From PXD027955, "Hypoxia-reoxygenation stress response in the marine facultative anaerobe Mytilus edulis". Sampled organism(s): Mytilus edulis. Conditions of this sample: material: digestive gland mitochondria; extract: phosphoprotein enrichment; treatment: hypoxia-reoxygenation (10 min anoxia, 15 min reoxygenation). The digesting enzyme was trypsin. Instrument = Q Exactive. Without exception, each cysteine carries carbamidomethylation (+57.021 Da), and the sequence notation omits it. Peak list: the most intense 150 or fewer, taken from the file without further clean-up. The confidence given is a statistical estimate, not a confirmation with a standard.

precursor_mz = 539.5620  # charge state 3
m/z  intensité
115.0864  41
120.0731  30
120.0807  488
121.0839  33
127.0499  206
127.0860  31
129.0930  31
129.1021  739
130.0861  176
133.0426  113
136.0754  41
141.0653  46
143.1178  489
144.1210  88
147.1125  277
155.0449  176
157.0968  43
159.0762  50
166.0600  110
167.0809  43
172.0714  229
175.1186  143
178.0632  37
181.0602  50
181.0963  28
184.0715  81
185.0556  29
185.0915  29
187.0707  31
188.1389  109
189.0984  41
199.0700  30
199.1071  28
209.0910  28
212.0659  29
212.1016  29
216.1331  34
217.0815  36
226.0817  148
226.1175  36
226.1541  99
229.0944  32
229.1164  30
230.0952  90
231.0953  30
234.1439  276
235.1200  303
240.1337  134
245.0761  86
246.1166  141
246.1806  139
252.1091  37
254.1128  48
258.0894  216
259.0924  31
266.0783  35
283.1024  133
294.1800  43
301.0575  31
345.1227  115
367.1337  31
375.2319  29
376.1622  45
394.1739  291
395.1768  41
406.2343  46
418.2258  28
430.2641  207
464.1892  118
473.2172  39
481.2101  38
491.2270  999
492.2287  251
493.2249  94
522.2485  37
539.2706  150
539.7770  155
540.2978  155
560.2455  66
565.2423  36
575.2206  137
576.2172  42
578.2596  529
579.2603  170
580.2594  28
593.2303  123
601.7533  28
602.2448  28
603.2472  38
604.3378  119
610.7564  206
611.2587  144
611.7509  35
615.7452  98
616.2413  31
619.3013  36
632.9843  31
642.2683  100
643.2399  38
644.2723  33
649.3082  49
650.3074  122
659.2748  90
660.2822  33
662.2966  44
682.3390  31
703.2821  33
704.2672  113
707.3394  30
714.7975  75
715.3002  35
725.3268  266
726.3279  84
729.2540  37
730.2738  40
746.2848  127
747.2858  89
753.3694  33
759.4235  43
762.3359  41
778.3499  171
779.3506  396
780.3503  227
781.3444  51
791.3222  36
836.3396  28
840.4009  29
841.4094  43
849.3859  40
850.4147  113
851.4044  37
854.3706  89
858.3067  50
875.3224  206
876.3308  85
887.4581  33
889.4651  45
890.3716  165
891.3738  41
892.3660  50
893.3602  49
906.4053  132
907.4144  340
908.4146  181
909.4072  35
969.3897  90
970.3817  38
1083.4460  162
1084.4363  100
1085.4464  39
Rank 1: GNQPHNDEFSPCSK - very high, 99%
Calculated mass: 1615.6685 Da
Matched intensity: 53%
Species: Mytilus edulis
Neutral mass: 1615.664 Da
Stretches of unproven order: G1-N2
Peak labels: F immonium = 120.0807, F immonium isotope = 121.0839, y1-H2O = 129.1021, y1-NH3 = 130.0861, C(cam) immonium = 133.0426, y1 = 147.1125, b2-NH3 = 155.0449, SP-CO internal = 157.0968, SP-H2O internal = 167.0809, b2 = 172.0714, SP internal = 185.0915, y2-H2O = 216.1331, DE-CO internal = 217.0815, QP internal = 226.1175, PC-CO internal = 230.0952, y2 = 234.1439, PH internal = 235.1200, DE internal = 245.0761, y4++ = 246.1166, HN internal = 252.1091, PC internal = 258.0894, PC internal isotope = 259.0924, b3-NH3 = 283.1024, SPC internal = 345.1227, HND internal = 367.1337, y3-H2O = 376.1622, y3 = 394.1739, y3 isotope = 395.1768, PHND internal = 464.1892, y4-H2O = 473.2172, y4 = 491.2270, y4 isotope = 492.2287, y5-H2O = 560.2455, y5 = 578.2596, y5 isotope = 579.2603, y5 2nd isotope = 580.2594, PHNDE internal = 593.2303, y10-H2O++ = 601.7533, y10-NH3++ = 602.2448, b11-H2O++ = 603.2472, y10++ = 610.7564, y10++ isotope = 611.2587, y11++ = 659.2748, y12-NH3++ = 714.7975, y12-NH3++ isotope = 715.3002, y6 = 725.3268, y6 isotope = 726.3279, b7-NH3 = 746.2848, b7-NH3 isotope = 747.2858, y7 = 854.3706, b8-NH3 = 875.3224, b8-NH3 isotope = 876.3308, y8 = 969.3897, y9 = 1083.4460